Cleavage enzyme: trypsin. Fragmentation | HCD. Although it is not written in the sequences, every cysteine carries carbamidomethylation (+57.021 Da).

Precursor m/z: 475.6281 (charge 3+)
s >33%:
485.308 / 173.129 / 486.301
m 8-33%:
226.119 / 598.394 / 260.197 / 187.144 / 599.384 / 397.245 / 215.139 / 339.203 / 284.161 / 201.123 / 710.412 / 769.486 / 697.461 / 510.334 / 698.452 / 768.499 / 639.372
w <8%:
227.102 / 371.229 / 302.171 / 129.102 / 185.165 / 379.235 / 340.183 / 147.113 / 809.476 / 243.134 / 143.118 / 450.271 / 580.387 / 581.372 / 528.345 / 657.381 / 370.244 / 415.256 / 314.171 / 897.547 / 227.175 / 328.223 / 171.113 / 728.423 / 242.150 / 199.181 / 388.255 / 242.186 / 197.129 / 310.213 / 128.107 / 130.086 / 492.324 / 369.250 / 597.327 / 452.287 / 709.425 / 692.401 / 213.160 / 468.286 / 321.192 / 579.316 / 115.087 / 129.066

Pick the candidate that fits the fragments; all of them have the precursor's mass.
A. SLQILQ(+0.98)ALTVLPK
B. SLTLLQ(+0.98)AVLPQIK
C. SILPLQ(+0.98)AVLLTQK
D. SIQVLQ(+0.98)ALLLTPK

B. The b and y ion matches total 2 for A, 13 for B, 2 for C and 2 for D.

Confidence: 99%
Peaks accounted for: 485.308 = y4 | 173.129 = a2 | 226.119 = internal PQ | 598.394 = y5 | 260.197 = y2 | 187.144 = internal LT-CO | 397.245 = b4-H2O | 215.139 = internal LT | 339.203 = internal LPQ | 284.161 = b3-H2O | 201.123 = b2 | 710.412 = b7-H2O | 697.461 = y6 | 510.334 = b5-H2O | 768.499 = y7 | 639.372 = b6-H2O | 371.229 = y3-NH3 | 302.171 = b3 | 129.102 = y1-H2O | 185.165 = internal VL-CO | 147.113 = y1 | 809.476 = b8-H2O | 243.134 = internal LQ(+0.98) | 143.118 = internal AV-CO | 581.372 = y5-NH3 | 657.381 = b6 | 370.244 = y3-H2O | 415.256 = b4 | 314.171 = internal LQ(+0.98)A | 897.547 = y8 | 227.175 = internal LL | 328.223 = internal LTL | 171.113 = internal AV | 728.423 = b7 | 242.150 = internal QI | 199.181 = internal LL-CO | 388.255 = y3 | 242.186 = y2-H2O | 197.129 = internal LT-H2O | 310.213 = internal VLP | 130.086 = y1-NH3 | 452.287 = internal LPQI | 213.160 = internal VL | 468.286 = y4-NH3